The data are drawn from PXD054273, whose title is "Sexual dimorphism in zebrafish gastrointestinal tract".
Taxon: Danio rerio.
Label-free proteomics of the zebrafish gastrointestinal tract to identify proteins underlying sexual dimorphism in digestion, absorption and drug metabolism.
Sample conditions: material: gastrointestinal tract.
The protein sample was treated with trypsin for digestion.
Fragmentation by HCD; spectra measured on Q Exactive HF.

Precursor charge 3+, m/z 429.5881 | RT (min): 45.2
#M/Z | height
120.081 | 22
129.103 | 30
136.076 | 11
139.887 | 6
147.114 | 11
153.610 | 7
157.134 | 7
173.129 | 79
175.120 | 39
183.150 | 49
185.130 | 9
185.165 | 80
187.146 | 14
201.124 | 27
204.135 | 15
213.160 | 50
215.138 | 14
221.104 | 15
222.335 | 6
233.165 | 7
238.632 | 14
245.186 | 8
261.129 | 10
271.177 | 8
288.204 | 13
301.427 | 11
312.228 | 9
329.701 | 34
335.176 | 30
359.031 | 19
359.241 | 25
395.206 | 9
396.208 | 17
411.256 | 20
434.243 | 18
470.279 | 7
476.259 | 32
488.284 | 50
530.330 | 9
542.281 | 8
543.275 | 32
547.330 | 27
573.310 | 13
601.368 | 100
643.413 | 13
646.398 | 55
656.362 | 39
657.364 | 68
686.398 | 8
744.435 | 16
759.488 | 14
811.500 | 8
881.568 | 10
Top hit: SKLM(ox)PILEAIR (prob. 0.99)
Formula: C57H103N15O16S
Calculated monoisotopic mass: 1285.7428 Da
Matched intensity: 25%
Bond coverage: 7 of 10
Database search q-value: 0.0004
Species: Danio rerio
Assigned peaks:
mz,ion
601.368,y5
488.284,y4
175.120,y1
476.259,b4
359.241,y3
238.632,b4²⁺
288.204,y2
573.310,b5
686.398,b6
811.500,y7
271.177,y2-NH3
470.279,y4-H2O
Looks chimeric with: VLVLVMGK/2 at m/z 429.78, with y1 147.114, y2 204.135, b2 213.160, b3 312.228, y3 335.176, y4 434.243, y5 547.330, y6 646.398, y7 759.488